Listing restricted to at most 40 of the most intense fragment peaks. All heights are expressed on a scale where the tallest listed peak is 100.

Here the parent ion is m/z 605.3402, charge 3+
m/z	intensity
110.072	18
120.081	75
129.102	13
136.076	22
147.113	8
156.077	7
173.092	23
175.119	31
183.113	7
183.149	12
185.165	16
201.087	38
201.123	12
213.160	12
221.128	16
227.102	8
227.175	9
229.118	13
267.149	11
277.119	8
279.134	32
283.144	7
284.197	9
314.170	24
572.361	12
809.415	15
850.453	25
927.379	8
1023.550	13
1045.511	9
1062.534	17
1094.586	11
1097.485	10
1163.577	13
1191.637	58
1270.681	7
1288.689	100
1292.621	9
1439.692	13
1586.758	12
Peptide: AELVLPPATITEEFKR [0.99]
Theoretical neutral mass: 1812.9985 Da
Mass error: +0.1 ppm
Cleavages seen: 8 of 15
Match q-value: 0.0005
Observed mass: 1812.999 Da
Annotated peaks:
110.072	18	?
120.081	75	imm. F
129.102	13	?
136.076	22	?
147.113	8	?
156.077	7	?
173.092	23	a2
175.119	31	y1
183.113	7	?
183.149	12	?
185.165	16	int LV-CO
201.087	38	b2
201.123	12	?
213.160	12	int LV
221.128	16	?
227.102	8	?
227.175	9	?
229.118	13	?
267.149	11	?
277.119	8	int EF
279.134	32	?
283.144	7	?
284.197	9	?
314.170	24	b3
572.361	12	?
809.415	15	y6
850.453	25	?
927.379	8	?
1023.550	13	y8
1045.511	9	?
1062.534	17	?
1094.586	11	y9
1097.485	10	?
1163.577	13	?
1191.637	58	y10
1270.681	7	y11-H2O
1288.689	100	y11
1292.621	9	?
1439.692	13	?
1586.758	12	?

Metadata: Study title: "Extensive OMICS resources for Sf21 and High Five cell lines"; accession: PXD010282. Species listed for the study: Spodoptera frugiperda and Trichoplusia ni. The digest was prepared with trypsin. Fragment peaks have been charge-reduced to 1+ wherever their charge could be determined.